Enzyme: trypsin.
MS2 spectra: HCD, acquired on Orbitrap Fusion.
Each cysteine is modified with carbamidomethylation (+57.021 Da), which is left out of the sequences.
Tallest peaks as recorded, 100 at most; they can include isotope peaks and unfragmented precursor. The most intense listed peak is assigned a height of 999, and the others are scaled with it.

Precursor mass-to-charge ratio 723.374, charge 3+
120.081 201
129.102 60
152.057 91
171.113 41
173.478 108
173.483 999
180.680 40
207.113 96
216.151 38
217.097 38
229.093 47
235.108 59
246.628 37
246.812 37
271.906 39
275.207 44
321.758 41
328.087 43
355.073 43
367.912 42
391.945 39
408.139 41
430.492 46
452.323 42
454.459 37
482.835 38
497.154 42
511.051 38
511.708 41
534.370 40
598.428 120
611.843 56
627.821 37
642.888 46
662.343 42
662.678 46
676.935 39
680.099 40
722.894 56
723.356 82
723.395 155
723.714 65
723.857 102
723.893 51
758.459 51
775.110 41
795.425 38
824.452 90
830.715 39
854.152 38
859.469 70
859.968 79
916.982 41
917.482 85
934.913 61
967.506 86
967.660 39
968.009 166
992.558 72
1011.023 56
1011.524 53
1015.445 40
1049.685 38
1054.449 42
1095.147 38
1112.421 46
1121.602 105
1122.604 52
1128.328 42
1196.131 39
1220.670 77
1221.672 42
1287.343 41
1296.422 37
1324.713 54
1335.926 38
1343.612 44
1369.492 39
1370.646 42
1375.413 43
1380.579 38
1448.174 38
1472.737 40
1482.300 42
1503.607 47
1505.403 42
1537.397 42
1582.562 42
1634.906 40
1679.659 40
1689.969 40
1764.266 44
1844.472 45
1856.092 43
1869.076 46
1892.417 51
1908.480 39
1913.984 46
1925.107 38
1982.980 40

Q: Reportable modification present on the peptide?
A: No.

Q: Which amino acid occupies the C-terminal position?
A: K, that is, lysine.

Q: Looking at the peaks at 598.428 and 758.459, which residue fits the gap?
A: With a residue mass of 160.031, cysteine (C) with carbamidomethylation matches the gap of 160.031.

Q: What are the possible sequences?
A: {"FSTDAVNNVVEAYCPIIKK": "99%"}

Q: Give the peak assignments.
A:
ion	m/z
Imm-F	120.081
y17(2+) iso1	968.009
y5	598.428
y9	1121.602
a2	207.113
y17(2+)	967.506
y16(2+) iso1	917.482
y15(2+) iso1	859.968
y10	1220.670
y8	992.558
y15(2+)	859.469
y1-H2O	129.102
b2	235.108
y18(2+)	1011.023
y18(2+) iso1	1011.524
y9 iso1	1122.604
y6	758.459
y2	275.207
y10 iso1	1221.672
y16(2+)	916.982
b2-H2O	217.097

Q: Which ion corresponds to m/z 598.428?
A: At m/z 598.428 the ion is y5, which denotes the last 5 residues (PIIKK), charge 1+.

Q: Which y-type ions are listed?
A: y2, y5, y6, y8, y9, y10, y15, y16, y17 and y18.

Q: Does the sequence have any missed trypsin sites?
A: 1 skipped, after K18.

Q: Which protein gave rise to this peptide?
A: coproporphyrinogen oxidase (Cpx1, Q9S7V1), residues 266 to 284 (shared; other genes: 1).